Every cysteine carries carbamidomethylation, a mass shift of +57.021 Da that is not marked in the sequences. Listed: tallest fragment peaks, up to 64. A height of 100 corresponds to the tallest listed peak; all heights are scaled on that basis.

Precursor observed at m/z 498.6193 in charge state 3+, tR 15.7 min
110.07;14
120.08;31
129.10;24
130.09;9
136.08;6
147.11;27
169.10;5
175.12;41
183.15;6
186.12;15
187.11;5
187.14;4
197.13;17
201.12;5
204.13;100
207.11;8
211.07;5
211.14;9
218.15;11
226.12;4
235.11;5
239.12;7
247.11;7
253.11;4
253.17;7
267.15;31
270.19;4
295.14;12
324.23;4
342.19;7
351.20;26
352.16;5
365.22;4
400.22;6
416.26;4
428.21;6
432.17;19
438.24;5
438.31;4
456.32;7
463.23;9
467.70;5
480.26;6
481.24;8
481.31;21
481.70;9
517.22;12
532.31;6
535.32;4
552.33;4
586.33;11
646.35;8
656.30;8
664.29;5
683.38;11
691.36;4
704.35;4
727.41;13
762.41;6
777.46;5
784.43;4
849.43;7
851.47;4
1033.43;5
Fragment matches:
147.11,y1 +K
218.15,y2 +A
532.31,y5 +SVQ
646.35,y6 +N
586.33,y11^2
683.38,y13^2 +PP
777.46,b7
129.10,y1-H2O
130.09,y1-NH3
201.12,y2-NH3
Proposed peptide: KPPLLNNANSVQAK (fairly high)
Calculated mass: 1492.8362 Da; Precursor mass error: -0.1 ppm; Intensity explained: 17%; Observed mass: 1492.836 Da; Residues whose order the peaks leave open: L4-N7, S10-Q12

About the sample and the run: Derived from Bos taurus. Sample details: strain: Holstein; material: rumen epithelium. Enzyme used for proteolysis: trypsin. These are HCD spectra acquired on Q Exactive HF.